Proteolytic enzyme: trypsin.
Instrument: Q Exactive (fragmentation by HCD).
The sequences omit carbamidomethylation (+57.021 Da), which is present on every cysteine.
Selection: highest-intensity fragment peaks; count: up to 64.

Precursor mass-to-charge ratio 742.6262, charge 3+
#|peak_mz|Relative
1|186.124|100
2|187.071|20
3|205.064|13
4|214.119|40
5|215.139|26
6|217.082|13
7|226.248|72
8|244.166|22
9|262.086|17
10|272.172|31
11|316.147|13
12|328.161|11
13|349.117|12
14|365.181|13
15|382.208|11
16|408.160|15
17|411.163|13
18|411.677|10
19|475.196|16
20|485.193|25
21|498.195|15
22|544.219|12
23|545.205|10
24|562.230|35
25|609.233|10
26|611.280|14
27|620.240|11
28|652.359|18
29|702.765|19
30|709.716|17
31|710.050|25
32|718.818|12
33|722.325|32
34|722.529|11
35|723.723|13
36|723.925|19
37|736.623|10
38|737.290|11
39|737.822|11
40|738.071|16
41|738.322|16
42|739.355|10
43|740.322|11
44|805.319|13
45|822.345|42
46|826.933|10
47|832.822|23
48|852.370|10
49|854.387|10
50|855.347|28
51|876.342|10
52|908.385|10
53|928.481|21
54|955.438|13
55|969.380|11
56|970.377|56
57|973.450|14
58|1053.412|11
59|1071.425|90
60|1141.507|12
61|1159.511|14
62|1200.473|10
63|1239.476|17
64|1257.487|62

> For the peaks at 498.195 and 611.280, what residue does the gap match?
The two peaks differ by 113.085; this matches leucine or isoleucine (L/I), residue mass 113.084.

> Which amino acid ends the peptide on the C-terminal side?
It is lysine (K).

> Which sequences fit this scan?
NVNM(+15.99)SPYM(+15.99)GETDDELSS(+79.97)PK
ID confidence: firm, 98%

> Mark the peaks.
186.124 a(2), 187.071 internal GE, 205.064 internal M(+15.99)G, 214.119 b(2), 217.082 internal TD, 244.166 y(2), 262.086 internal NM(+15.99), 328.161 b(3), 349.117 internal NM(+15.99)S, 408.160 internal PYM(+15.99), 411.163 y(3), 475.196 b(4), 498.195 y(4), 544.219 b(5)-H2O, 545.205 b(5)-NH3, 562.230 b(5), 611.280 y(5), 620.240 y(11)-H2O^2+, 702.765 y(12)^2+, 736.623 precursor-H2O^3+, 740.322 y(6), 805.319 b(7)-NH3, 822.345 b(7), 832.822 y(14)^2+, 855.347 y(7), 876.342 y(15)^2+, 969.380 b(8), 970.377 y(8), 973.450 y(9)-H3PO4, 1053.412 y(9)-H2O, 1071.425 y(9), 1159.511 y(11)-H3PO4, 1200.473 y(10), 1257.487 y(11)

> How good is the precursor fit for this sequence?
The calculated m/z is 742.6253, so the error is +1.2 ppm.

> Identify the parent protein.
Interactor of constitutive active ROPs 2, chloroplastic (ICR2, Q9ZQC5), residues 546 to 564 (other genes whose proteins hold it: 3).

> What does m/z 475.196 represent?
The ion at m/z 475.196 is b(4), corresponding to the first 4 residues (NVNM), charge 1+.